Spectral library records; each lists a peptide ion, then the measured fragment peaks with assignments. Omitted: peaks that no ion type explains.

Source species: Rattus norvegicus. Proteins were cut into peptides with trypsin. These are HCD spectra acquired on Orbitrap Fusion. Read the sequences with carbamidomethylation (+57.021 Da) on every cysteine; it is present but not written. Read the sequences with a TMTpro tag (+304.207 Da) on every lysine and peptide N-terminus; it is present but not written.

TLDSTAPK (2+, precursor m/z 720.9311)
(305.214,0.196) intact tag,
(378.267,0.043) a1,
(406.262,0.216) b1,
(451.320,0.237) y1,
(519.346,0.081) b2,
(548.372,1.000) y2,
(601.397,0.018) y3-H2O,
(619.409,0.164) y3,
(634.373,0.321) b3,
(794.456,0.055) a5,
(804.442,0.081) b5-H2O,
(807.489,0.127) y5,
(822.452,0.177) b5,
(865.495,0.053) a6,
(875.479,0.080) b6-H2O,
(893.489,0.258) b6,
(922.514,0.044) y6,
(1035.596,0.028) y7
Confidence in the match: 0.99

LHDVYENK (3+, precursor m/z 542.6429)
(136.076,0.100) imm. Y,
(253.093,0.048) internal HD,
(265.118,0.025) internal YE-CO,
(278.182,0.293) b2²⁺,
(293.113,0.017) internal YE,
(305.215,0.103) intact tag,
(326.691,0.018) b3-H2O²⁺,
(335.696,1.000) b3²⁺,
(352.162,0.011) internal HDV,
(385.230,0.113) b4²⁺,
(390.304,0.047) a1,
(418.299,0.281) b1,
(451.320,0.091) y1,
(548.337,0.019) y2-NH3,
(555.358,0.035) b2,
(565.363,0.124) y2,
(670.385,0.109) b3,
(676.395,0.022) y3-H2O,
(694.406,0.066) y3,
(741.458,0.011) a4,
(769.453,0.019) b4,
(857.469,0.049) y4
Confidence in the match: 0.99

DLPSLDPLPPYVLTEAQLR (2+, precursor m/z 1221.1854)
(136.076,0.027) imm. Y,
(175.119,0.130) y1,
(185.092,0.028) internal PS,
(201.124,0.032) internal SL,
(233.128,0.042) internal PY-CO,
(261.123,0.049) internal PY,
(305.214,0.170) intact tag,
(326.171,0.039) internal LDP,
(413.202,0.068) internal PSLD,
(416.261,0.039) y3,
(420.241,1.000) b1,
(457.243,0.063) internal PPYV,
(487.298,0.156) y4,
(505.330,0.140) a2,
(533.325,0.418) b2,
(616.341,0.037) y5,
(630.378,0.048) b3,
(643.857,0.046) y11²⁺,
(689.416,0.079) a4,
(717.409,0.101) b4,
(812.483,0.041) b5-H2O,
(945.519,0.444) b6,
(1155.656,0.109) b8,
(1189.653,0.055) y10,
(1269.683,0.047) y11-NH3,
(1286.706,0.396) y11,
(1496.843,0.755) y13,
(1909.041,0.040) y17
Confidence in the match: 0.99